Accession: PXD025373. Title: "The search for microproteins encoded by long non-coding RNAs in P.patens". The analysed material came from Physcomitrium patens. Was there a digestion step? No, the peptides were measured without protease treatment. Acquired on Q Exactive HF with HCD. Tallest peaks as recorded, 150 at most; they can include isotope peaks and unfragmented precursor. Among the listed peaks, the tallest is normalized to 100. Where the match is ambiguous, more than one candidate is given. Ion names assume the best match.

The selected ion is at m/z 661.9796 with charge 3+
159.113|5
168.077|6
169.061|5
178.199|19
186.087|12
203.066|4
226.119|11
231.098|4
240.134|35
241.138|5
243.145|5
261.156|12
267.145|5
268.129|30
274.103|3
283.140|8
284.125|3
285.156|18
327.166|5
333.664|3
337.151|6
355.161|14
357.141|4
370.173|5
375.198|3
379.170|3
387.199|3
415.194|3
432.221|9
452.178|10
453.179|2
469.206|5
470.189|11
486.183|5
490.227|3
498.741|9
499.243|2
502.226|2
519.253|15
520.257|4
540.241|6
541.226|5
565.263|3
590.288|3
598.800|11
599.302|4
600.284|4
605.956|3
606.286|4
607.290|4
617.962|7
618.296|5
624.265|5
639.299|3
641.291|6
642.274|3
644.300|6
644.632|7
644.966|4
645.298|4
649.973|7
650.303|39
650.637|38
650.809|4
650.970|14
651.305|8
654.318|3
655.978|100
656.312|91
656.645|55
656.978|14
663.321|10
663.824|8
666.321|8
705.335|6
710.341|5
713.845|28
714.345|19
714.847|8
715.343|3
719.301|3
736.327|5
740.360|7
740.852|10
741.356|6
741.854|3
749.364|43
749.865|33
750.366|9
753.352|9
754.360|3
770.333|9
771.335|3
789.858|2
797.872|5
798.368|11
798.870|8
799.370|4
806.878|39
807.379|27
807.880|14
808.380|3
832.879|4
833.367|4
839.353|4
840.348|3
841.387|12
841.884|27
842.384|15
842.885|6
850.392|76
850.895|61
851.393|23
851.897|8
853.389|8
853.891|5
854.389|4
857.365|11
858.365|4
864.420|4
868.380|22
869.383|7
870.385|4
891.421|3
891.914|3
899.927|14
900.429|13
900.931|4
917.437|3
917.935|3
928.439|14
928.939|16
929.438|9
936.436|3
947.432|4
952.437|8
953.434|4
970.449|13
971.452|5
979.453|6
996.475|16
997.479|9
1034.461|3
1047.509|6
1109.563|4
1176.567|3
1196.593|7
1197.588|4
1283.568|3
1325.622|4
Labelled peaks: 261.156 (y2), 375.198 (y3), 432.221 (y4), 519.253 (y5), 666.321 (y6), 333.664 (y6^2), 753.352 (y7), 868.380 (y8), 996.475 (y9), 498.741 (y9^2), 1109.563 (y10), 1196.593 (y11), 598.800 (y11^2), 713.845 (y13^2), 749.364 (y14^2), 806.878 (y15^2), 850.392 (y16^2), 899.927 (y17^2), 600.284 (y17^3), 928.439 (y18^2), 186.087 (b2), 285.156 (b3), 243.145 (y2-H2O), 415.194 (y4-NH3), 502.226 (y5-NH3), 736.327 (y7-NH3), 979.453 (y9-NH3), 490.227 (y9-NH3^2), 590.288 (y11-NH3^2), 654.318 (y12-H2O^2), 705.335 (y13-NH3^2), 740.360 (y14-H2O^2), 740.852 (y14-NH3^2), 797.872 (y15-H2O^2), 798.368 (y15-NH3^2), 841.387 (y16-H2O^2), 841.884 (y16-NH3^2), 891.421 (y17-NH3^2), 168.077 (b2-H2O), 169.061 (b2-NH3), 267.145 (b3-H2O), 268.129 (b3-NH3), 355.161 (b4-NH3), 469.206 (b5-H2O), 470.189 (b5-NH3), 540.241 (b6-H2O), 541.226 (b6-NH3), 641.291 (b7-H2O), 642.274 (b7-NH3), 770.333 (b8-H2O), 857.365 (b9-H2O), 970.449 (b10-H2O), 607.290 (b12-H2O^2), 853.389 (b17-H2O^2), 917.437 (b18-H2O^2), 655.978 (parent-H2O^3), 203.066 (internal SD), 231.098 (internal TE), 274.103 (internal SDA), 387.199 (internal SGNK), 499.243 (y9^2 M+1), 520.257 (y5 M+1), 599.302 (y11^2 M+1), 656.312 (parent-H2O^3 M+1), 656.645 (parent-H2O^3 M+2), 656.978 (parent-H2O^3 M+3), 714.345 (y13^2 M+1), 714.847 (y13^2 M+2), 715.343 (y13^2 M+3), 741.356 (y14-NH3^2 M+1), 741.854 (y14-NH3^2 M+2), 749.865 (y14^2 M+1), 750.366 (y14^2 M+2), 754.360 (y7 M+1), 771.335 (b8-H2O M+1), 798.870 (y15-NH3^2 M+1), 799.370 (y15-NH3^2 M+2), 807.379 (y15^2 M+1), 807.880 (y15^2 M+2), 808.380 (y15^2 M+3), 842.384 (y16-NH3^2 M+1), 842.885 (y16-NH3^2 M+2), 850.895 (y16^2 M+1), 851.393 (y16^2 M+2), 851.897 (y16^2 M+3), 853.891 (b17-H2O^2 M+1), 854.389 (b17-H2O^2 M+2), 858.365 (b9-H2O M+1), 869.383 (y8 M+1), 870.385 (y8 M+2), 900.429 (y17^2 M+1), 900.931 (y17^2 M+2), 917.935 (b18-H2O^2 M+1), 928.939 (y18^2 M+1), 929.438 (y18^2 M+2), 971.452 (b10-H2O M+1), 997.479 (y9 M+1), 1197.588 (y11 M+1)
Ranking:
1. QGVSDATESIKDSFSGNKN (0.99)
PTMs: none
Chemical formula: C81H130N24O34
Theoretical neutral mass: 1982.9181 Da
Error: -0.6 ppm
Bond coverage: 16 of 18
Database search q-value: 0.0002
Precursor neutral mass: 1982.917 Da